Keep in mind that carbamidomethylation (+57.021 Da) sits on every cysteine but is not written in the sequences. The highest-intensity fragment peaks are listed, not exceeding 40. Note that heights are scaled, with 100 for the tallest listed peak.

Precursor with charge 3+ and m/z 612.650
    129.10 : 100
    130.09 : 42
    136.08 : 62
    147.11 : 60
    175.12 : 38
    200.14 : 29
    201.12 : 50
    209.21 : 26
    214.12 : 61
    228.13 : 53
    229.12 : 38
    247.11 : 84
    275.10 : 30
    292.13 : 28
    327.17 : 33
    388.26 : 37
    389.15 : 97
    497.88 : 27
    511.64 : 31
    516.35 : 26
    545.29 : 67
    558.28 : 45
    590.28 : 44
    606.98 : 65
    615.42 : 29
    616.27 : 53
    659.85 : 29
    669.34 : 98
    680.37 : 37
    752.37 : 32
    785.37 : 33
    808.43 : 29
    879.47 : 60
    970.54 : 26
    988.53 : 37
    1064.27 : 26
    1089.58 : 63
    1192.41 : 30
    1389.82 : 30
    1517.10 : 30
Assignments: 147.11 y1; 388.26 y4; 516.35 y5; 615.42 y6; 988.53 y9; 1089.58 y10; 545.29 y10^2; 292.13 b2; 129.10 y1-18; 130.09 y1-17; 275.10 b2-17; 389.15 b3-17; 616.27 b5-18; 606.98 p-17^3; 136.08 immonium Y
Putative peptide: QYNLDITDEEVKAAVK 90%
Mods: none
Calculated monoisotopic mass: 1834.9313 Da
Backbone bonds with an ion: 7 of 15
Order not fixed by the main ion series: Q1-Y2, N3-I6, D8-E10, A13-V15

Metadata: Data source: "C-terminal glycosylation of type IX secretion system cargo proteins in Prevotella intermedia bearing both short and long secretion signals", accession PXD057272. Species: Prevotella intermedia ATCC 25611 = DSM 20706. Sample conditions: strain: ATCC 25611; medium: brain-heart infusion and tryptic soy broth with hemin, vitamin K and cysteine; time: 24 h growth. The digesting enzyme was trypsin. The mass spectrometer used for acquisition was Orbitrap Fusion Lumos.